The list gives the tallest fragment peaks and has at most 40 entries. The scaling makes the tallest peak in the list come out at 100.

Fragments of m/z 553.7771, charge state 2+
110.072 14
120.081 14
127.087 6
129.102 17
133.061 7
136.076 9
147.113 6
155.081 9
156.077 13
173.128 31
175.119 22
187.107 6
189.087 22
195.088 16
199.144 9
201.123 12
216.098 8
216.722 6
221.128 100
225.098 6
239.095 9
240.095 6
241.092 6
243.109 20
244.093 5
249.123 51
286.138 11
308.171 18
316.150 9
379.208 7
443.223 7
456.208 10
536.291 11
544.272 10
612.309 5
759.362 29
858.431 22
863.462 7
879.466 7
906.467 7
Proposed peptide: TFVSQTSISH
Reliability: 99%
Mods: none | Elemental formula: C48H75N13O17 | Mass error: -0.7 ppm | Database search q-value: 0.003 | Species: Phaffia rhodozyma | Neutral mass: 1105.540 Da
Peak assignments:
a2	221.13
b2	249.12
int(SI-CO)	173.13
y7	759.36
y8	858.43
int(TS)	189.09
y2	243.11
Imm-F	120.08
Imm-H	110.07
y1	156.08
int(SI)	201.12
y5	544.27
int(SQ)	216.10
y4	443.22
y2-H2O	225.10
int(VS)	187.11

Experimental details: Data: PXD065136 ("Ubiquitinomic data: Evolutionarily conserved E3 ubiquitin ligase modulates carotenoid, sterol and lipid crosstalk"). The sample was prepared from Phaffia rhodozyma. The study asks how the E3 ubiquitin ligase PTR1 regulates carotenoid, sterol and lipid metabolism in the astaxanthin-producing yeast Xanthophyllomyces dendrorhous. Ubiquitinated peptides from wild-type strain CBS 6938 cells were compared with those from a PTR1-disrupted mutant. Conditions of this sample: strain: CBS 6938; genotype: wild type; material: cells; time: 12 h culture; extract: K-ε-GG ubiquitin remnant peptide enrichment. Cleaved with trypsin. The fragmentation method was HCD, and the measurements were made on Q Exactive HF-X.